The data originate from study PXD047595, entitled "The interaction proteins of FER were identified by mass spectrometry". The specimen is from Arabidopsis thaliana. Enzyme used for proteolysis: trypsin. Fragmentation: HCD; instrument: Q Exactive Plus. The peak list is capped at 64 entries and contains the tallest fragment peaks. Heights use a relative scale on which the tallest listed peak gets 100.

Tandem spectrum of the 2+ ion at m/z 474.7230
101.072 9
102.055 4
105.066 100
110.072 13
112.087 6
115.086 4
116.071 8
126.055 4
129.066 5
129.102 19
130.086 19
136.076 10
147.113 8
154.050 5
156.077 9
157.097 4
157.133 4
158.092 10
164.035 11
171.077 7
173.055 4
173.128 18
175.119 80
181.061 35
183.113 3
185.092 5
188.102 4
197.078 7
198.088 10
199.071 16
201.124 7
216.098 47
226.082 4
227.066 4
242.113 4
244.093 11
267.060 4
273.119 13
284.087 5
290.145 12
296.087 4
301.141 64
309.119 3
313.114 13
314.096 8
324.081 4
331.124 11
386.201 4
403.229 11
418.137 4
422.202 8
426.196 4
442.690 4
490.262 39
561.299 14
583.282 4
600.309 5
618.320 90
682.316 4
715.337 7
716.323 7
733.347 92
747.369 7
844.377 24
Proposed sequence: SQDGASIDR
Confidence: confident, 99%
Calculated monoisotopic mass: 947.4308 Da; Error: +0.6 ppm; Matched intensity: 59%; Backbone bonds with an ion: 7 of 8; Peptide ends: one end was not made by the enzyme; Residues whose order the peaks leave open: S1-Q2
Annotated peaks:
mz,ion
101.072,immonium Q
112.087,immonium R-NH3
129.066,int GA
158.092,y1-NH3
173.055,int DG
173.128,int SI-CO
175.119,y1
183.113,int SI-H2O
188.102,a2
198.088,b2-H2O
199.071,b2-NH3
201.124,int SI
216.098,b2
244.093,int QD
273.119,y2-NH3
290.145,y2
313.114,b3-H2O
314.096,b3-NH3
331.124,b3
386.201,y3-NH3
403.229,y3
422.202,y8-H2O^2+
490.262,y4
561.299,y5
600.309,y6-H2O
618.320,y6
715.337,y7-H2O
716.323,y7-NH3
733.347,y7
844.377,y8-NH3